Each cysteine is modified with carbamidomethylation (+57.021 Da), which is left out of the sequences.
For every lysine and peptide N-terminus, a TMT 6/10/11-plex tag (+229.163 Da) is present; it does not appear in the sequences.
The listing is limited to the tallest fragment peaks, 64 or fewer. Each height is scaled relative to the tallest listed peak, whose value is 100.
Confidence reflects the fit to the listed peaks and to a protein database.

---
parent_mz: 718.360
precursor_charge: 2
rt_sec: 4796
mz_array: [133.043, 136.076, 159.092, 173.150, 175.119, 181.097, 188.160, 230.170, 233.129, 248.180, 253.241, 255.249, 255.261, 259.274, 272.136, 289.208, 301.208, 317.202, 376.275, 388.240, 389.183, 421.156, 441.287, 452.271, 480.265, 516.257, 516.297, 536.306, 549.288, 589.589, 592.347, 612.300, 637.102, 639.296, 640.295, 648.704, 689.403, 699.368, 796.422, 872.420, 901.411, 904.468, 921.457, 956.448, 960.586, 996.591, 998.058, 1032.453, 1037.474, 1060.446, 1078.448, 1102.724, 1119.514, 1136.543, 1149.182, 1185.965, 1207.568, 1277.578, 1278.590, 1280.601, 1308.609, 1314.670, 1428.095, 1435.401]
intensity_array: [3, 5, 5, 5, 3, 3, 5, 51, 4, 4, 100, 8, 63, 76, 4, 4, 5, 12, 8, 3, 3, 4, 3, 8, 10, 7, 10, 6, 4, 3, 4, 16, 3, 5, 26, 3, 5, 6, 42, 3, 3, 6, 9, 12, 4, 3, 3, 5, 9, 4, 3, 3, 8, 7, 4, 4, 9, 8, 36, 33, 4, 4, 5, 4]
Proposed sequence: SYCPYCK - 0.99
Backbone bonds with an ion: 6 of 6
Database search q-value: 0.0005
Protein match: Glutaredoxin 3 (MGAL_10B013905, A0A8B6FCK0)
Labelled peaks: tag ion = 230.170, y4 = 796.422, b3 = 640.295, a3 = 612.300, y5 = 956.448, b1 = 317.202, b2 = 480.265, y6 = 1119.514, a2 = 452.271, y1 = 376.275, y3 = 699.368, y2 = 536.306, a6 = 1032.453, immonium Y = 136.076, int(YCP) = 421.156, b6 = 1060.446, a1 = 289.208, immonium C(cam) = 133.043

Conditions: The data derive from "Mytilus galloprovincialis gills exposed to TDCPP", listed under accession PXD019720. The specimen is from Mytilus galloprovincialis. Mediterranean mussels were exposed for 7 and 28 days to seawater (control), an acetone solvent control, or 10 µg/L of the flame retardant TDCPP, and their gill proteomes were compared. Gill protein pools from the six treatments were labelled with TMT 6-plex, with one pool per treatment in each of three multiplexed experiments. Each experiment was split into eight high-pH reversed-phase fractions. Digest: trypsin. Recorded on LTQ Orbitrap Elite.